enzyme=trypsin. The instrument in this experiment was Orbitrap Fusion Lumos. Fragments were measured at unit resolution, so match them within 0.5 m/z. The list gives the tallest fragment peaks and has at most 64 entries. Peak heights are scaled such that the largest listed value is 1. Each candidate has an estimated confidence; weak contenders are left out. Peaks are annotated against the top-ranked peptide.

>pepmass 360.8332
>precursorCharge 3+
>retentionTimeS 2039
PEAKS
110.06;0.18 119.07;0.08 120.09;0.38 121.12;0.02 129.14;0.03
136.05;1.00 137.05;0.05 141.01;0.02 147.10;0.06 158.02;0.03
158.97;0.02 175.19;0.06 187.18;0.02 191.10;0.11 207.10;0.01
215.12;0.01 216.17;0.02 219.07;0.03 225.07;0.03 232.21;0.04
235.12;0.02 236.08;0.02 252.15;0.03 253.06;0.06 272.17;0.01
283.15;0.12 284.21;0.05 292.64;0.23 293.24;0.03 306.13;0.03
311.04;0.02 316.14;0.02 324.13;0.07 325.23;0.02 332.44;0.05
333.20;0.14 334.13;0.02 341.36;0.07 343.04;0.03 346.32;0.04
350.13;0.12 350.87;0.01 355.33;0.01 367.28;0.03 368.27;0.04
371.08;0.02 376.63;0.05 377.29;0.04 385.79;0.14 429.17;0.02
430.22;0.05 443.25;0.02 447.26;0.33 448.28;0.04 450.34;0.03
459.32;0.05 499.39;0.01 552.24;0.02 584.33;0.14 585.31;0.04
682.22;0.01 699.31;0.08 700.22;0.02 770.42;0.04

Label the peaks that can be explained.
  175.19 y1
  232.21 y2
  333.20 y3
  447.26 y4
  584.33 y5
  292.64 y5²⁺
  699.31 y6
  350.13 y6²⁺
  770.42 y7
  385.79 y7²⁺
  459.32 y8²⁺
  430.22 y4-NH3
  283.15 a2
  110.06 H immonium
  120.09 F immonium
  136.05 Y immonium
  448.28 y4+i
  585.31 y5+i
  700.22 y6+i

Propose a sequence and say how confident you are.
YFADHNTGR - 99%

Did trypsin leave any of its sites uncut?
No.